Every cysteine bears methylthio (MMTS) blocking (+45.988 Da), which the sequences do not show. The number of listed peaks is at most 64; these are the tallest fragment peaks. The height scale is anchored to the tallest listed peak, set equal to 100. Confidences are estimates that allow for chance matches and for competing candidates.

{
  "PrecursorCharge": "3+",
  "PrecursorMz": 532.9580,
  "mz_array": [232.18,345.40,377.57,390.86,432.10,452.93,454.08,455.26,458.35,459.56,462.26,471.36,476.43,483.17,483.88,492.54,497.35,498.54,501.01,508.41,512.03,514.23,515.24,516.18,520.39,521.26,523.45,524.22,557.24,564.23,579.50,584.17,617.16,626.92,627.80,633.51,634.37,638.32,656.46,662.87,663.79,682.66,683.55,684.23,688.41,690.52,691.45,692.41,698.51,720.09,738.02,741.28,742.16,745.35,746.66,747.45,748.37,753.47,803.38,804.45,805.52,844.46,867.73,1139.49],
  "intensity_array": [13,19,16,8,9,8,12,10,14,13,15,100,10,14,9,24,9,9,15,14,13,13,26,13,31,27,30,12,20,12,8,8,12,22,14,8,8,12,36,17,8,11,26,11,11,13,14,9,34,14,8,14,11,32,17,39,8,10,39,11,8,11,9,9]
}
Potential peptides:
  TGAIVDVPVGDDILGR	very high, 99%
Modifications: none
Molecular formula: C69H117N19O24
Monoisotopic mass: 1595.8519 Da
Precursor mass error: +0.2 ppm
Intensity explained: 37%
Bonds covered: 9 of 15
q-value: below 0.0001
Protein match: ATP synthase subunit alpha (BEMITA_LOCUS592, A0A9N9ZZH8)
Position in protein: 132-147
Taxon: Bemisia tabaci
Measured neutral mass: 1595.852 Da
Order not shown by the fragments: T1-G2, A3-D6, G15-R16
Assigned peaks:
* 232.18 = y2
* 345.40 = y3
* 458.35 = y4
* 688.41 = y6
* 745.35 = y7
* 844.46 = y8
* 471.36 = y9 2+
* 520.39 = y10 2+
* 720.09 = y14 2+
* 557.24 = b6
* 656.46 = b7
* 753.47 = b8
* 377.57 = b8 2+
* 1139.49 = b12
* 626.92 = b13 2+
* 683.55 = b14 2+
* 638.32 = b7-H2O

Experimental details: Organism: Bemisia tabaci. Conditions of this sample: material: whole adult insects; medium: cotton seedlings. Protein cleavage by trypsin. Instrument for these spectra: LTQ Orbitrap Velos. Low-resolution MS/MS; allow 0.5 m/z on fragment masses.